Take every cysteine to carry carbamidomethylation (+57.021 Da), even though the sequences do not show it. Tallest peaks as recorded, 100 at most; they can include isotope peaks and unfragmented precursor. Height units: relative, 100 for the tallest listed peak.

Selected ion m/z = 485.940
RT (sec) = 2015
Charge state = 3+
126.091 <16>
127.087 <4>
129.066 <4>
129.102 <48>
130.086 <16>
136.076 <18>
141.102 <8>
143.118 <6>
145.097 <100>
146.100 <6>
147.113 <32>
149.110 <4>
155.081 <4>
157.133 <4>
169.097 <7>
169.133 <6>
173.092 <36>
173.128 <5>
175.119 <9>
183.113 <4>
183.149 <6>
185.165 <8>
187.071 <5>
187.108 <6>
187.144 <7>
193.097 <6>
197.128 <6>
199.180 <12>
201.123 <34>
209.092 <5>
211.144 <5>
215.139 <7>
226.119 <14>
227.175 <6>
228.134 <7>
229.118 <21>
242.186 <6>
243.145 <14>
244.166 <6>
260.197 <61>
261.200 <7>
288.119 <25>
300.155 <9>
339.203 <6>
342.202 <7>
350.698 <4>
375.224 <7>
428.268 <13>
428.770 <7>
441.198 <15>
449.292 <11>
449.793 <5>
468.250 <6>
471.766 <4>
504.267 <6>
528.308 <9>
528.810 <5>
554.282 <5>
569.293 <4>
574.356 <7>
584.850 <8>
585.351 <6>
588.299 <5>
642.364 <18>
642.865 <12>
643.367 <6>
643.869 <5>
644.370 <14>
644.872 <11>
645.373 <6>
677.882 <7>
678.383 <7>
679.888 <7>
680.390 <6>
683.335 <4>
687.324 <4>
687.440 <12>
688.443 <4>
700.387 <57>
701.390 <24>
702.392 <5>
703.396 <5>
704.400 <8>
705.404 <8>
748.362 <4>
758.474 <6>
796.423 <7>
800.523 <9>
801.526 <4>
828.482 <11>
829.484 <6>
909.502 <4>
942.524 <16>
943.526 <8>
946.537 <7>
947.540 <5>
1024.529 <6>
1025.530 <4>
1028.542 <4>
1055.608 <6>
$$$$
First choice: TADLLNKPVEDLK, confident
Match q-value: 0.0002; Precursor neutral mass: 1454.798 Da
Explained peaks:
m/z 129.102: y1-H2O
m/z 130.086: y1-NH3
m/z 145.097: a2
m/z 146.100: a2 M+1
m/z 147.113: y1
m/z 155.081: b2-H2O
m/z 169.133: int. PV-CO
m/z 173.092: b2
m/z 187.071: int. AD
m/z 197.128: int. PV
m/z 199.180: int. LL-CO
m/z 201.123: int. DL-CO
m/z 227.175: int. LL
m/z 228.134: int. LN
m/z 229.118: int. DL
m/z 242.186: y2-H2O
m/z 243.145: int. NK
m/z 260.197: y2
m/z 261.200: y2 M+1
m/z 288.119: b3
m/z 300.155: int. ADL
m/z 342.202: int. DLL
m/z 350.698: y6 2+
m/z 375.224: y3
m/z 441.198: int. PVED
m/z 471.766: y8 2+
m/z 504.267: y4
m/z 528.308: y9 2+
m/z 528.810: y9 2+ M+1
m/z 554.282: int. PVEDL
m/z 584.850: y10 2+
m/z 585.351: y10 2+ M+1
m/z 642.364: y11 2+
m/z 642.865: y11 2+ M+1
m/z 643.367: y11 2+ M+2
m/z 643.869: y11 2+ M+3
m/z 677.882: y12 2+
m/z 678.383: y12 2+ M+1
m/z 700.387: y6
m/z 701.390: y6 M+1
m/z 702.392: y6 M+2
m/z 828.482: y7
m/z 829.484: y7 M+1
m/z 942.524: y8
m/z 943.526: y8 M+1
m/z 1055.608: y9

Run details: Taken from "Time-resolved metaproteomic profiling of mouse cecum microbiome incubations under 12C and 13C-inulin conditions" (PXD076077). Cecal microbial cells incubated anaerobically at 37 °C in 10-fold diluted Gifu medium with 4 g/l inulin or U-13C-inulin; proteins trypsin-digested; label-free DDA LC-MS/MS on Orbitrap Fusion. Proteins were digested with trypsin. MS2 spectra: HCD, acquired on Orbitrap Fusion.